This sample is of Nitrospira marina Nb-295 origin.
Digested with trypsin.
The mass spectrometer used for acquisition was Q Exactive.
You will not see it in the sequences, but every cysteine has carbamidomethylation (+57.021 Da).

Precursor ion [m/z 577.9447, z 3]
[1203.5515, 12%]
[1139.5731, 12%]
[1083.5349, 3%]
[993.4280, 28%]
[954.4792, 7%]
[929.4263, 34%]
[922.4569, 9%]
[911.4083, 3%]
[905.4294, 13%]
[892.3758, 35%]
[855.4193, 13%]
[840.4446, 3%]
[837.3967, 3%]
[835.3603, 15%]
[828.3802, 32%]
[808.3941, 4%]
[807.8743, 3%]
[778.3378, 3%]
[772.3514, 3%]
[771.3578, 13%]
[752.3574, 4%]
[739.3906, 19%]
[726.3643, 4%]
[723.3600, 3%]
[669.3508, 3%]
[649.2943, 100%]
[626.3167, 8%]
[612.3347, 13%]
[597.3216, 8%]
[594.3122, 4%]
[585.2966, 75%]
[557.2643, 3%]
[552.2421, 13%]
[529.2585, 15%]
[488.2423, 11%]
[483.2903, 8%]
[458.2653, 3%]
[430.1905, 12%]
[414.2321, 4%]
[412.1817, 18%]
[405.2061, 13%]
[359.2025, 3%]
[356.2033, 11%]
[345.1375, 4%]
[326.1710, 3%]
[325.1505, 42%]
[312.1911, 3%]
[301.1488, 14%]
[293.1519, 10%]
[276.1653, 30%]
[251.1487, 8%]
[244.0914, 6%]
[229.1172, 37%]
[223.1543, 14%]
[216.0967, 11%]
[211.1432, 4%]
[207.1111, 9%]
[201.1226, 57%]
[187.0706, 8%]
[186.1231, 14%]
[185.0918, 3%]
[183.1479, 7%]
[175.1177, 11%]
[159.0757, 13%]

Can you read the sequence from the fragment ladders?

The precursor m/z of 577.9447 at charge 3+ translates to a neutral mass of 1730.812 Da.

Reading from the C-terminal end, the y series starts at water plus a proton (19.018):
y1 175.1177: +156.0999 = R
y2 276.1653: +101.0476 = T
y3 405.2061: +129.0408 = E
y4 552.2421: +147.0360 = M(+15.99)
y5 649.2943: +97.0522 = P
y6 778.3378: +129.0435 = E
y7 835.3603: +57.0225 = G
y8 892.3758: +57.0155 = G
y9 993.4280: +101.0522 = T
y11 1203.5515: +210.1235 = a gap that may be L/I + P (this step gives no order)
Last y ion to MH+: 528.27 = a gap, not read here

In the b series, reading runs from the N-terminus and begins at a proton (1.007):
b2 229.1172: +228.1099 = a gap that may be D + L/I, or E + V, or M + P (this step gives no order)
b4 414.2321: +185.1149 = a gap that may be G + K (this step gives no order)
b5 529.2585: +115.0264 = D
b6 626.3167: +97.0582 = P
b7 739.3906: +113.0739 = L/I
b8 840.4446: +101.0540 = T
b? 954.4792: +114.0346 = maybe N, or G + G
b? 1083.5349: +129.0557 = E

Partial sequence: [228.1099 Da][185.1149 Da]DPLTGGEPM(ox)ETR. Read L as L or I.

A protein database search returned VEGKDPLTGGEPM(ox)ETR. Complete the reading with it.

Gap 228.1099 -> VE (228.111)
Gap 185.1149 -> GK (185.116)
Peptide mass: 1730.815 Da (calculated).

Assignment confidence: 99%
Marked peaks: 175.1177 [y(1)] | 276.1653 [y(2)] | 405.2061 [y(3)] | 552.2421 [y(4)] | 649.2943 [y(5)] | 325.1505 [y(5)^2] | 778.3378 [y(6)] | 835.3603 [y(7)] | 892.3758 [y(8)] | 993.4280 [y(9)] | 1203.5515 [y(11)] | 752.3574 [y(14)^2] | 229.1172 [b(2)] | 414.2321 [b(4)] | 529.2585 [b(5)] | 626.3167 [b(6)] | 739.3906 [b(7)] | 840.4446 [b(8)] | 954.4792 [b(10)] | 1083.5349 [b(11)] | 488.2423 [y(4)-CH4SO] | 585.2966 [y(5)-CH4SO] | 293.1519 [y(5)-CH4SO^2] | 771.3578 [y(7)-CH4SO] | 828.3802 [y(8)-CH4SO] | 929.4263 [y(9)-CH4SO] | 807.8743 [y(15)-H2O^2] | 201.1226 [a(2)] | 159.0757 [internal TG] | 183.1479 [internal PL-CO] | 186.1231 [internal GK] | 187.0706 [internal EG] | 211.1432 [internal PL] | 216.0967 [internal TGG] | 244.0914 [internal GGE] | 301.1488 [internal GKD] | 312.1911 [internal PLT] | 326.1710 [internal DPL] | 345.1375 [internal TGGE] | 430.1905 [internal EGKD]